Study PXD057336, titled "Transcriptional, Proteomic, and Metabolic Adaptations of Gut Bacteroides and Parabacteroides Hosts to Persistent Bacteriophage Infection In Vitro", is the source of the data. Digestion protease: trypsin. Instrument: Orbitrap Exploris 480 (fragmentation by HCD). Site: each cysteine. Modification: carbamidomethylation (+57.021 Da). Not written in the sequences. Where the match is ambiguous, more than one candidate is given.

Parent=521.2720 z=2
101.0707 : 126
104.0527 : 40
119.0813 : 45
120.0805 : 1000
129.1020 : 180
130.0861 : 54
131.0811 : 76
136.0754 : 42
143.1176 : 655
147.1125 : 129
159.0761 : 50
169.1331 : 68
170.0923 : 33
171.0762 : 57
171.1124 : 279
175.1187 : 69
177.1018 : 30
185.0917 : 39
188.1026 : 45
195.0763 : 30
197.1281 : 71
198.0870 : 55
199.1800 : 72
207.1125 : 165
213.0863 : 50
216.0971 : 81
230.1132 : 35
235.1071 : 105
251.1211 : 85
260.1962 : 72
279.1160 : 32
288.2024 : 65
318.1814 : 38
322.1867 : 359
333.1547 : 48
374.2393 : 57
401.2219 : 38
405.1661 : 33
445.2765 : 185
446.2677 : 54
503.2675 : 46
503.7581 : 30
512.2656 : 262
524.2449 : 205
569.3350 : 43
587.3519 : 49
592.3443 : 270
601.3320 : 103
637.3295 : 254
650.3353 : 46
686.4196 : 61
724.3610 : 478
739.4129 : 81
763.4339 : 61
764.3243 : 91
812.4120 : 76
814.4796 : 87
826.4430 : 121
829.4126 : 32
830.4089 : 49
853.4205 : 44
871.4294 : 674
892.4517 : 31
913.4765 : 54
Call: AVFSLSDFR (0.99)
PTMs: none
Formula: C48H72N12O14
Calculated mass: 1040.5291 Da
Precursor error: +0.3 ppm
Intensity explained: 57%
Cleavages seen: 6 of 8
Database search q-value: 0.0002
Observed mass: 1040.529 Da
Order taken from the database: A1-V2, S6-D7
Matched peaks:
101.0707 : 126 "unassigned"
104.0527 : 40 "unassigned"
119.0813 : 45 "unassigned"
120.0805 : 1000 "imm(F)"
129.1020 : 180 "unassigned"
130.0861 : 54 "unassigned"
131.0811 : 76 "unassigned"
136.0754 : 42 "unassigned"
143.1176 : 655 "a2"
147.1125 : 129 "unassigned"
159.0761 : 50 "unassigned"
169.1331 : 68 "unassigned"
170.0923 : 33 "unassigned"
171.0762 : 57 "unassigned"
171.1124 : 279 "b2"
175.1187 : 69 "y1"
177.1018 : 30 "unassigned"
185.0917 : 39 "unassigned"
188.1026 : 45 "unassigned"
195.0763 : 30 "unassigned"
197.1281 : 71 "unassigned"
198.0870 : 55 "unassigned"
199.1800 : 72 "unassigned"
207.1125 : 165 "int FS-CO"
213.0863 : 50 "unassigned"
216.0971 : 81 "unassigned"
230.1132 : 35 "unassigned"
235.1071 : 105 "int FS"
251.1211 : 85 "unassigned"
260.1962 : 72 "unassigned"
279.1160 : 32 "unassigned"
288.2024 : 65 "unassigned"
318.1814 : 38 "b3"
322.1867 : 359 "y2"
333.1547 : 48 "unassigned"
374.2393 : 57 "unassigned"
401.2219 : 38 "unassigned"
405.1661 : 33 "unassigned"
445.2765 : 185 "unassigned"
446.2677 : 54 "unassigned"
503.2675 : 46 "unassigned"
503.7581 : 30 "unassigned"
512.2656 : 262 "parent-H2O²⁺"
524.2449 : 205 "y4"
569.3350 : 43 "unassigned"
587.3519 : 49 "unassigned"
592.3443 : 270 "unassigned"
601.3320 : 103 "unassigned"
637.3295 : 254 "y5"
650.3353 : 46 "unassigned"
686.4196 : 61 "unassigned"
724.3610 : 478 "y6"
739.4129 : 81 "unassigned"
763.4339 : 61 "unassigned"
764.3243 : 91 "unassigned"
812.4120 : 76 "unassigned"
814.4796 : 87 "unassigned"
826.4430 : 121 "unassigned"
829.4126 : 32 "unassigned"
830.4089 : 49 "unassigned"
853.4205 : 44 "y7-H2O"
871.4294 : 674 "y7"
892.4517 : 31 "unassigned"
913.4765 : 54 "unassigned"